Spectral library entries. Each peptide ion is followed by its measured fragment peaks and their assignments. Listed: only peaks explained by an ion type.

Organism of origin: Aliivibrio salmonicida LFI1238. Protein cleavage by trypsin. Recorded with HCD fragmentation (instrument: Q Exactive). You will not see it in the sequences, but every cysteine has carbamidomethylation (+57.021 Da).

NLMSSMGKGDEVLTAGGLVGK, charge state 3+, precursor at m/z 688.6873
1249.555|0.05 "b12", 1215.659|0.11 "y13", 1150.486|0.12 "b11", 918.962|0.08 "y19²⁺", 914.567|0.04 "y10", 853.443|0.08 "y18²⁺"
815.498|0.18 "y9", 702.414|0.35 "y8", 601.367|0.22 "y7", 530.330|0.26 "y6", 473.308|0.06 "y5", 416.286|0.04 "y4"
359.174|0.18 "b3", 342.148|0.04 "b3-NH3", 306.112|0.03 "int(MSS)", 303.202|0.23 "y3", 299.171|0.05 "int(AGGL)", 288.101|0.05 "int(MSS-H2O)"
287.135|0.03 "int(TAGG)", 245.077|0.04 "int(DE)", 228.134|0.44 "b2", 219.080|0.04 "int(MS)", 215.139|0.04 "int(LT)", 211.108|0.04 "b2-NH3"
204.134|0.32 "y2", 200.139|1.00 "a2", 197.128|0.04 "int(LT-H2O)", 187.144|0.03 "int(LT-CO)", 186.124|0.17 "y2-H2O", 173.092|0.04 "int(TA)"
147.113|0.10 "y1"
P(correct): 0.99

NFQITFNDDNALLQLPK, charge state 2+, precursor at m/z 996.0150
1601.854|0.07 "y14", 1488.770|0.20 "y13", 1471.745|0.03 "y13-NH3", 1387.723|0.12 "y12", 1240.655|0.14 "y11", 1126.613|0.07 "y10"
1011.583|0.07 "y9", 896.555|0.06 "y8", 782.513|0.04 "y7", 711.476|0.08 "y6", 598.392|0.17 "y5", 586.298|0.04 "b5-H2O"
503.261|0.10 "b4", 485.308|0.13 "y4", 468.280|0.06 "y4-NH3", 467.298|0.04 "y4-H2O", 416.141|0.03 "int(DDNA)", 390.177|1.00 "b3"
373.150|0.17 "b3-NH3", 372.167|0.12 "b3-H2O", 357.249|0.18 "y3", 355.234|0.06 "int(LLQ)", 343.197|0.04 "int(QIT)", 325.187|0.08 "int(QIT-H2O)"
301.114|0.04 "int(DNA)", 299.171|0.04 "int(NAL)", 276.134|0.15 "int(FQ)", 262.118|0.32 "b2", 245.092|0.06 "b2-NH3", 244.165|0.59 "y2"
242.150|0.18 "int(QI)", 234.124|0.43 "a2", 226.155|0.11 "y2-H2O", 215.139|0.06 "int(IT)", 214.155|0.16 "int(QI-CO)", 211.144|0.04 "int(LP)"
197.128|0.11 "int(IT-H2O)", 183.149|0.04 "int(LP-CO)", 147.113|0.11 "y1"
P(correct): 0.99

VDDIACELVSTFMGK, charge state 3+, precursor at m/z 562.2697
916.407|0.06 "b8", 882.475|0.13 "y8", 803.324|0.19 "b7", 769.390|0.64 "y7", 674.278|0.06 "b6", 670.322|1.00 "y6"
583.291|0.18 "y5", 514.251|0.16 "b5", 482.243|0.32 "y4", 474.202|0.08 "int(IACE)", 460.185|0.05 "int(DIAC)", 443.212|0.12 "b4"
415.218|0.16 "a4", 415.182|0.29 "int(DDIA)", 403.164|0.17 "int(CEL)", 361.117|0.21 "int(ACE)", 344.145|0.20 "int(DDI)", 336.155|0.21 "int(STF)"
335.174|0.56 "y3", 330.129|0.49 "b3", 318.144|0.36 "y3-NH3", 300.155|0.08 "int(DIA)", 290.080|0.31 "int(CE)", 249.123|0.09 "int(TF)"
232.075|0.22 "int(AC)", 231.061|0.05 "int(DD)", 229.118|0.14 "int(DI)", 221.128|0.12 "int(TF-CO)", 215.103|0.14 "b2", 204.134|0.62 "y2"
201.123|0.24 "int(DI-CO)", 189.087|0.05 "int(ST)", 187.107|0.21 "a2", 186.124|0.12 "y2-H2O", 185.128|0.06 "int(IA)", 147.113|0.16 "y1"
133.043|0.23 "imm(C(cam))", 130.086|0.09 "y1-NH3", 129.102|0.21 "y1-H2O", 120.081|0.49 "imm(F)"
P(correct): 0.99

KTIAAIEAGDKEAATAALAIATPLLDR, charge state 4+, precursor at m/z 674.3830
1369.732|0.05 "b14", 1298.696|0.06 "b13", 1227.658|0.04 "b12", 969.573|0.28 "y9", 951.562|0.09 "y9-H2O", 898.990|0.12 "b19²⁺"
898.536|0.47 "y8", 889.986|0.05 "b19-H2O²⁺", 880.525|0.13 "y8-H2O", 863.473|0.14 "b18²⁺", 806.930|0.66 "b17²⁺", 798.415|0.15 "b17-NH3²⁺"
797.926|0.20 "b17-H2O²⁺", 785.452|1.00 "y7", 771.412|0.34 "b16²⁺", 767.442|0.25 "y7-H2O", 762.407|0.16 "b16-H2O²⁺", 735.893|0.13 "b15²⁺"
727.437|0.12 "b7", 726.888|0.23 "b15-H2O²⁺", 714.414|0.73 "y6", 685.369|0.09 "b14²⁺", 649.851|0.05 "b13²⁺", 613.367|0.98 "y5"
598.393|0.31 "b6", 596.341|0.07 "y5-NH3", 538.291|0.07 "b17³⁺", 516.314|0.11 "y4", 485.309|0.21 "b5", 440.767|0.05 "y8-H2O²⁺"
414.271|0.10 "b4", 403.230|0.11 "y3", 386.204|0.06 "y3-NH3", 384.224|0.08 "y7-H2O²⁺", 357.213|0.06 "int(TIAA)", 348.706|0.05 "y6-H2O²⁺"
343.234|0.06 "b3", 307.187|0.18 "y5²⁺", 290.146|0.05 "y2", 286.176|0.06 "int(TIA)", 256.166|0.08 "int(IAA)", 244.129|0.06 "int(DK)"
215.139|0.05 "int(TI)", 211.144|0.09 "int(PL)", 187.144|0.05 "int(TI-CO)", 185.129|0.17 "int(IA)"
P(correct): 0.99